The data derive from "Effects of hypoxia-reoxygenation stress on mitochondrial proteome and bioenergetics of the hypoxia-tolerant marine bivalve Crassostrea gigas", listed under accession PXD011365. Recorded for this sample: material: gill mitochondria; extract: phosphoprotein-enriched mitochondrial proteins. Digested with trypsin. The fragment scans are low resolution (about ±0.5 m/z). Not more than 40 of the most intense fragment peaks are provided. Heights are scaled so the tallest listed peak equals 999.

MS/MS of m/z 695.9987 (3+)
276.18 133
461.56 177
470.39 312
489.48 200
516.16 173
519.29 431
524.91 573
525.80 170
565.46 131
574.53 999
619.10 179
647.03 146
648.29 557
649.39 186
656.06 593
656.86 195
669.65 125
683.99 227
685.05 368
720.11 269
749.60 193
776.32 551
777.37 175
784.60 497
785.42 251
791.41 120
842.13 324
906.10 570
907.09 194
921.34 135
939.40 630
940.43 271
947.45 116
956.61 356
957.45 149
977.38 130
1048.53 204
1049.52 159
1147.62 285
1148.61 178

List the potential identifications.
{"NRELTAYEAVYQEDQTR": 0.99}

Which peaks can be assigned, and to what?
{"276.18": "y2", "470.39": "y7++", "489.48": "b8++", "519.29": "y4", "524.91": "b9++", "565.46": "b10-H2O++", "574.53": "b10++", "647.03": "b11-H2O++", "648.29": "y5", "649.39": "y5 iso1", "656.06": "b11++", "720.11": "b12++", "776.32": "y6", "777.37": "y6 iso1", "784.60": "b13++", "842.13": "b14++", "906.10": "b15++", "921.34": "y7-H2O", "939.40": "y7", "940.43": "y7 iso1", "947.45": "b16-H2O++", "956.61": "b16++", "977.38": "b8", "1048.53": "b9", "1049.52": "b9 iso1", "1147.62": "b10", "1148.61": "b10 iso1"}

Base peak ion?
Peak at m/z 574.53, assigned b10++: the first 10 residues (NRELTAYEAV), charge 2+.